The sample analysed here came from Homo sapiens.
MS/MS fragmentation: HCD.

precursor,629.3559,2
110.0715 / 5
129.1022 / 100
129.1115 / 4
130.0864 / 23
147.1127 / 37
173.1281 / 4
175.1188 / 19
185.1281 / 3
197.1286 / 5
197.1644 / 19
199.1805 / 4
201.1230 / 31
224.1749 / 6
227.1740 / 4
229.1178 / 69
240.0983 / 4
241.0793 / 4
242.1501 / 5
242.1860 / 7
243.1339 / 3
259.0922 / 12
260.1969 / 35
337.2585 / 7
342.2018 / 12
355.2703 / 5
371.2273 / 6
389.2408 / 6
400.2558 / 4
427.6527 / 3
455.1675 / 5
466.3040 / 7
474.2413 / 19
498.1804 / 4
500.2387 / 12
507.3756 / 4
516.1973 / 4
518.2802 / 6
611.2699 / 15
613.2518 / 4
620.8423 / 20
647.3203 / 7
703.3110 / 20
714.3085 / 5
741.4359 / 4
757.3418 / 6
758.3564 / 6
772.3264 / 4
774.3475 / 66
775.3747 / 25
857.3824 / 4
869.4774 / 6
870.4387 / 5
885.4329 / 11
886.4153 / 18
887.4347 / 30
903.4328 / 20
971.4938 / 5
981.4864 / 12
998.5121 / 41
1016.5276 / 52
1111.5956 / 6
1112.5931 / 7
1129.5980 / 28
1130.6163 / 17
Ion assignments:
129.1022  y1-H2O
1016.5276  y8
998.5121  b8
147.1127  y1
260.1969  y2
1129.5980  y9
775.3747  y6
130.0864  y1-NH3
903.4328  y7
620.8423  prec-NH3^2
886.4153  y7-NH3
259.0922  EQ(deam) internal
981.4864  b8-NH3
885.4329  y7-H2O
242.1860  b2
337.2585  b3-H2O
1112.5931  y9-NH3
466.3040  b4-NH3
224.1749  b2-H2O
518.2802  y4
758.3564  y6-NH3
869.4774  b7
389.2408  y3
371.2273  y3-H2O
1111.5956  b9
242.1501  LQ internal
355.2703  b3
199.1805  LL-CO internal
241.0793  EQ(deam)-H2O internal
227.1740  LL internal
243.1339  Q(deam)L internal
Ranking:
* KLLQEQEQ(deam)LK - 98%
Modified residues: deamidation on Q8
Calculated mass: 1256.6976 Da
Precursor error: -0.3 ppm